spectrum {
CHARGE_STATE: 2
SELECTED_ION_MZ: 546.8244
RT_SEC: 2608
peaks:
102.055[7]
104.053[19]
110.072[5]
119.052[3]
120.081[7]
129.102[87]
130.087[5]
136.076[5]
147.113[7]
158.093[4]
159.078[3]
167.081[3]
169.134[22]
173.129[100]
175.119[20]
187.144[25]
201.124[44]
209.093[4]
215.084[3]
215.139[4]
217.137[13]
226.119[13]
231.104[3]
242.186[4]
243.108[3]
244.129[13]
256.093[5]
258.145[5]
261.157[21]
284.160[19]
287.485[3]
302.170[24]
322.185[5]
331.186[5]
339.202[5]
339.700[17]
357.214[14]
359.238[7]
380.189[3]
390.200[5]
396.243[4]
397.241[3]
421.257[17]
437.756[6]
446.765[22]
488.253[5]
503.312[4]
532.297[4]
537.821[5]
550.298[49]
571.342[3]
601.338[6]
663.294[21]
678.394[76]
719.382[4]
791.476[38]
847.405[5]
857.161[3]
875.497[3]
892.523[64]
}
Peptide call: SLTLKEVFR
Probability correct: 99%
Monoisotopic mass: 1091.6339 Da; Share of listed intensity explained: 66%; Backbone bonds with an ion: 8 of 8; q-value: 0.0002; Taxon: Homo sapiens; Precursor neutral mass: 1091.634 Da; Order taken from the database: none
Fragment ions: 102.055: immonium E, 120.081: immonium F, 158.093: y1-17, 173.129: a2, 175.119: y1, 187.144: internal LT-28, 201.124: b2, 215.139: internal LT, 242.186: internal LK, 258.145: internal KE, 284.160: b3-18, 302.170: b3, 322.185: y2, 331.186: y5-17^2, 339.202: internal KEV-18, 339.700: y5^2, 357.214: internal KEV, 396.243: y6^2, 397.241: b4-18, 421.257: y3, 437.756: y7-18^2, 446.765: y7^2, 503.312: y8^2, 537.821: precursor-18^2, 550.298: y4, 678.394: y5, 791.476: y6, 875.497: y7-17, 892.523: y7

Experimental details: Derived from Homo sapiens. The sample: run type: fraction series; material: kidney cortex biopsy, pooled; fraction: gel slice 14. Digestion of the proteins employed trypsin. The spectra were recorded on Q Exactive HF.